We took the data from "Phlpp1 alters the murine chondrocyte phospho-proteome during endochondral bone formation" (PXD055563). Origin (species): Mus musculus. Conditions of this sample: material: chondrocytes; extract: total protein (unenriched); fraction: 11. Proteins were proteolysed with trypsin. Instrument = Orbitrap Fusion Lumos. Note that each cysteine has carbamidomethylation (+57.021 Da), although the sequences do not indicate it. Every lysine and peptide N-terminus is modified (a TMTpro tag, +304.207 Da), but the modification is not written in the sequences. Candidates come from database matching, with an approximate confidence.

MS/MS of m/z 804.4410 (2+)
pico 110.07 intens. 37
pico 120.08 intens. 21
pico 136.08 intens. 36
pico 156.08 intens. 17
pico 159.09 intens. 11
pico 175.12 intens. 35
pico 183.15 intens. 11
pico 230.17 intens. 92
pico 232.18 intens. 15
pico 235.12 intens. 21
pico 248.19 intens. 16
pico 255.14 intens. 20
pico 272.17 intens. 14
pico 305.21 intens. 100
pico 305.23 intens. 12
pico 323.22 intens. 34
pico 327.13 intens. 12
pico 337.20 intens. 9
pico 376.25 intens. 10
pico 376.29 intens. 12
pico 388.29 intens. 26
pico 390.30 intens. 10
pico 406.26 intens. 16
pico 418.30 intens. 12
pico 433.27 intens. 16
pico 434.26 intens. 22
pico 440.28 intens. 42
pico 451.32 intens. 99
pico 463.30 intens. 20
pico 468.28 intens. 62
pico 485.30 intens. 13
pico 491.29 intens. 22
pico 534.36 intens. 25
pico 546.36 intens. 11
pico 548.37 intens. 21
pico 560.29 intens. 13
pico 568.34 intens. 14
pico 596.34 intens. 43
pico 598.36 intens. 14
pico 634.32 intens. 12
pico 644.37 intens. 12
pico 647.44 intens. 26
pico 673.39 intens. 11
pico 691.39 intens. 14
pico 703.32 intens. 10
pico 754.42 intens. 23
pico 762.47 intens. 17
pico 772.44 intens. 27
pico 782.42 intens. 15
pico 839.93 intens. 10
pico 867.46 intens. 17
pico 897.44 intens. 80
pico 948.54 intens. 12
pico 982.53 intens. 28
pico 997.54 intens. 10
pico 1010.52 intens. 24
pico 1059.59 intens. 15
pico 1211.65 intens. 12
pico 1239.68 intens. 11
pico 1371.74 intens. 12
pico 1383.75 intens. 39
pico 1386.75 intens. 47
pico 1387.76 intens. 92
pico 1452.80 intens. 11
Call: YQWDIM(+15.99)K
Est. probability: 0.99
Mods: oxidation on M6
Chemical formula: C62[13C]14H116N12[15N]4O19S
Theoretical neutral mass: 1606.8674 Da
Error: +0.0 ppm
Explained intensity: 42%
Bonds covered: 6 of 6
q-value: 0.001
Protein: Leucine--tRNA ligase, cytoplasmic (Lars1, Q8BMJ2)
Position in protein: 158-164
Measured neutral mass: 1606.867 Da
Order taken from the database: none
Identified fragments: Y immonium 136.08 | W immonium 159.09 | intact tag 305.21 | a1 440.28 | y1 451.32 | b1 468.28 | y2-64 534.36 | a2 568.34 | b2 596.34 | y3-64 647.44 | a3 754.42 | y4-64 762.47 | p-64^2 772.44 | b3 782.42 | b4 897.44 | y5-64 948.54 | a5 982.53 | b5 1010.52